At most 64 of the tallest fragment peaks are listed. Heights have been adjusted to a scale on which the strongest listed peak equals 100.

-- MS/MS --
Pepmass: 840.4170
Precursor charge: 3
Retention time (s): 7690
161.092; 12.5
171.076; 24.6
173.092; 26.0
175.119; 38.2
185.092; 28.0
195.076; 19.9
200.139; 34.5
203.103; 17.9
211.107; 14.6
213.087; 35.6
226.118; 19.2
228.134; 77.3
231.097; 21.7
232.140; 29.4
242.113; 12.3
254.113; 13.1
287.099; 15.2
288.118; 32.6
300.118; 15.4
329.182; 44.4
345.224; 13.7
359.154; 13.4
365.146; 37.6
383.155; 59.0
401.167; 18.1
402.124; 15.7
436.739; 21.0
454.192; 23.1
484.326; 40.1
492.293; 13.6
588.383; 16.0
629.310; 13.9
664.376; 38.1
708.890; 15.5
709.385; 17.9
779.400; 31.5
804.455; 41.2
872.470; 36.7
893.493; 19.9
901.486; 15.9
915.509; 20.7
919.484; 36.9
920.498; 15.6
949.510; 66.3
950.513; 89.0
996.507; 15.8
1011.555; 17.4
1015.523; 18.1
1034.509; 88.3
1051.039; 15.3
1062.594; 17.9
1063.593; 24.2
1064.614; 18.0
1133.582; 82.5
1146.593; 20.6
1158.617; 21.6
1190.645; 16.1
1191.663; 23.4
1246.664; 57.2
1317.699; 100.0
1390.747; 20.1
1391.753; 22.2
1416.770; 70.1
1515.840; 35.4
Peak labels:
- internal-TA, 173.092
- y_1, 175.119
- y_3-NH3++, 200.139
- a_2, 203.103
- b_2-H2O, 213.087
- b_2, 231.097
- internal-DNG, 287.099
- internal-TAD, 288.118
- b_3-H2O, 300.118
- b_4-H2O, 401.167
- internal-DNGD, 402.124
- y_5, 588.383
- y_13++, 708.890
- y_13++ 13C, 709.385
- y_7, 804.455
- y_16++, 872.470
- y_8, 919.484
- y_19++, 1015.523
- y_9, 1034.509
- y_20++, 1051.039
- y_10, 1133.582
- y_11, 1246.664
- y_12, 1317.699
- y_13, 1416.770
- y_14, 1515.840
Candidate peptides: {"ETSTADNGDIVVALVDDSEATLKR": "99%"}
Formula: C104H175N29O43; Calculated mass: 2518.2399 Da; Mass error: -4.2 ppm; Backbone bonds with an ion: 14 of 23; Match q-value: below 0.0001; Protein's organism: Ruegeria pomeroyi

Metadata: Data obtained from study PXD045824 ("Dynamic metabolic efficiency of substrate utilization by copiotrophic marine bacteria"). Species in the dataset: Alteromonas macleodii and Ruegeria pomeroyi DSS-3. Experimental condition: strain: DSS-3; material: cells; medium: acetate. For digestion, trypsin was used. Mass spectrometer used: Orbitrap Fusion.